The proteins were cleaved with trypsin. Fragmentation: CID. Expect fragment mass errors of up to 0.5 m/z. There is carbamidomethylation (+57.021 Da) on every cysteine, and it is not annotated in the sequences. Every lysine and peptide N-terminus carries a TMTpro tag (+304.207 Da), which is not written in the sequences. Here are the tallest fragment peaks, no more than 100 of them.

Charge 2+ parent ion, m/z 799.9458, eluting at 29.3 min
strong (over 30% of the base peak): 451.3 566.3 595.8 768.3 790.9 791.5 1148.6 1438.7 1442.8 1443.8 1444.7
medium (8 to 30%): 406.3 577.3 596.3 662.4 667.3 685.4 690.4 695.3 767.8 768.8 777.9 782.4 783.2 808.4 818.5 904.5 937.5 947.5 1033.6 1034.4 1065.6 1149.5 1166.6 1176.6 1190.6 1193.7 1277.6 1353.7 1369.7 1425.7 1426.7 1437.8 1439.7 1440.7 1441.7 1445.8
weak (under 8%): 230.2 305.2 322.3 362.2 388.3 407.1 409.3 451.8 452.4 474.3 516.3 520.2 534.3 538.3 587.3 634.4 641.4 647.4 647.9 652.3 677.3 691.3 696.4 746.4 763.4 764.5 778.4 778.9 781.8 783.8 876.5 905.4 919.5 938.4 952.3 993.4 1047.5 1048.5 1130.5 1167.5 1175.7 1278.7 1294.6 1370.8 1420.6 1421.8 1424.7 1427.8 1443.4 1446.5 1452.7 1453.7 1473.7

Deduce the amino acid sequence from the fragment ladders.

The precursor's neutral mass is 1597.877 Da, given m/z 799.9458 and charge 2+.

y ions: C-terminus first, starting mass water plus a proton (19.018):
y1 451.3: +432.3 = K(+304.21)
y2 566.3: +115.0 = D
y3 695.3: +129.0 = E
y4 808.4: +113.1 = L/I
y5 937.5: +129.1 = E
y6 1065.6: +128.1 = Q
y7 1193.7: +128.1 = Q
Going from the last y ion to the whole peptide (MH+): 405.2 = T with the terminal +304.21

b ions read from the N-terminal end; the starting point is a proton (1.007):
b1 406.3: +405.3 = T with the terminal +304.21
b2 534.3: +128.0 = Q
b3 662.4: +128.1 = Q
b5 904.5: +242.1 = a gap that could be E + L/I, or N + Q
b6 1033.6: +129.1 = E
b7 1148.6: +115.0 = D
Last b -> MH+ - H2O (whole peptide): 432.3 = K(+304.21)

Answer: the peptide is TQQEIEDK, with calculated mass 1597.881 Da. Telling L from I takes more than these masses.

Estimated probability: 99%
Assignments: y(1)+ 451.3, y(2)+ 566.3, y(3)+ 695.3, y(4)+ 808.4, y(5)+ 937.5, y(6)+ 1065.6, y(7)+ 1193.7, b(1)+ 406.3, b(2)+ 534.3, b(3)+ 662.4, b(5)+ 904.5, b(6)+ 1033.6, b(7)+ 1148.6, y(3)-H2O+ 677.3, y(5)-H2O+ 919.5, y(6)-H2O+ 1047.5, y(6)-NH3+ 1048.5, y(7)-H2O+ 1175.7, y(7)-NH3+ 1176.6, b(2)-H2O+ 516.3, b(7)-H2O+ 1130.5, a(3)+ 634.4, a(4)+ 763.4, a(5)+ 876.5, parent-H2O++ 790.9, b(1)+ 13C 407.1, y(3)+ 13C 696.4, b(5)+ 13C 905.4, y(5)+ 13C 938.4, b(6)+ 13C 1034.4, b(7)+ 13C 1149.5